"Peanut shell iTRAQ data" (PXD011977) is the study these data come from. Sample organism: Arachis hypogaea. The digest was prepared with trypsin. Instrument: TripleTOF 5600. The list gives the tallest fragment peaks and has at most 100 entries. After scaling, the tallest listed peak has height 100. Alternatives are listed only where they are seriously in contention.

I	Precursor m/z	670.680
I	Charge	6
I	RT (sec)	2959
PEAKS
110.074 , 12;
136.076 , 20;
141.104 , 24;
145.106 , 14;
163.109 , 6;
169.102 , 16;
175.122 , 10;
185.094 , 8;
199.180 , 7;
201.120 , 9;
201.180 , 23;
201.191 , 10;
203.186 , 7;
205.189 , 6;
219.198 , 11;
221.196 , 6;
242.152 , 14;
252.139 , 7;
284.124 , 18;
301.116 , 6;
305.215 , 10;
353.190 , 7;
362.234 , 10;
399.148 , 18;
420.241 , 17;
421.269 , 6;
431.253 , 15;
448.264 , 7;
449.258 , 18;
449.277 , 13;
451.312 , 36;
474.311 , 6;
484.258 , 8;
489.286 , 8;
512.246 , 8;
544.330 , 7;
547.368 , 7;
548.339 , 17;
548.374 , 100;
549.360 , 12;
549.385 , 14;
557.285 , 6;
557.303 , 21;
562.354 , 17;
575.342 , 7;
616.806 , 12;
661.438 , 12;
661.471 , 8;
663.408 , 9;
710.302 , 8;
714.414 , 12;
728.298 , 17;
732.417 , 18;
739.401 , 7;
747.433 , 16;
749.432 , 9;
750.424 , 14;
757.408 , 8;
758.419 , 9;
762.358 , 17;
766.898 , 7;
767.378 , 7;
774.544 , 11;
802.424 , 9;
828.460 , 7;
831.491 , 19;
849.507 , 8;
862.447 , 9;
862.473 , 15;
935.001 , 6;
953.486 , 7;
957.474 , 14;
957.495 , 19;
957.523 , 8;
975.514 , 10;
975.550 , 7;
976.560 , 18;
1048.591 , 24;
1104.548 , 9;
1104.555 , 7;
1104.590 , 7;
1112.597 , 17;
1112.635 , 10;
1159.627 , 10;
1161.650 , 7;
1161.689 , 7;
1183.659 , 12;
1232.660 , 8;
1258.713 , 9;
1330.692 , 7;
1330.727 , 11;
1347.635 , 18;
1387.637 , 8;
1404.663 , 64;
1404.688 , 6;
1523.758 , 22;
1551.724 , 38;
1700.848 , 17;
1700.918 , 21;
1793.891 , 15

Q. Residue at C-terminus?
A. Residue: arginine (R).

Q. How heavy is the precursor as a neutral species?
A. Evaluating 6 × (m/z − 1.00728) gives 4018.036 Da.

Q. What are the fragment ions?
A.
b8+	1048.59
y16+	1700.92
imm(Y)	136.08
b6-H2O+	831.49
b5-H2O+	732.42
int. PAD	284.12
b2+	449.26
b3+	562.35
y10+	1112.60
y7+	747.43
y8+	862.47
b2-H2O+	431.25
b5+	750.42
imm(H)	110.07
y11+	1183.66
y12+	1330.73
whole tag	305.22
b1+	362.23
y1+	175.12
b4+	663.41
y15++	802.42
y9-H2O+	957.52
b6+	849.51
y9+	975.55
y5+	575.34
y14++	766.90
b9+	1161.69
b3-H2O+	544.33
y27+++	953.49
a2+	421.27
y18++	935.00
y4+	474.31

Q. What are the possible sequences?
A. {"[iTRAQ8plex]-GSITSVQAIYVPADDLTDPAPATTFAHLDATTVLSR": "99%"}

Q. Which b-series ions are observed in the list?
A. b1, b2, b3, b4, b5, b6, b8 and b9.

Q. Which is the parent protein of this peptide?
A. ATP synthase subunit beta (Ahy_B09g099922, A0A444XW75), residues 393 to 428; number of other genes with the same peptide: 1.